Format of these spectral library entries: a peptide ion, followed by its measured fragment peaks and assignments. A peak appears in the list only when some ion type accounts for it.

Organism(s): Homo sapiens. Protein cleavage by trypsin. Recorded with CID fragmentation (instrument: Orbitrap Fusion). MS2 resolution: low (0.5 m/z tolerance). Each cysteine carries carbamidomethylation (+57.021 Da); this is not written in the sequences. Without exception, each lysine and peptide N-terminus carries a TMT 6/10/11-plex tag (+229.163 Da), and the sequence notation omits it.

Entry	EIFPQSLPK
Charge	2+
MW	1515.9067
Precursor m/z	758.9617
331.3  9 a1, 359.2  26 b1,
376.3  18 y1, 444.4  9 a2,
472.3  39 b2, 473.3  91 y2,
474.2  9 y2 13C, 586.5  12 y3,
591.3  18 a3, 619.4  78 b3,
620.4  12 b3 13C, 673.4  17 y4,
750.1  34 precursor-H2O++, 844.5  17 b5,
898.6  100 y6
Estimated probability: 99%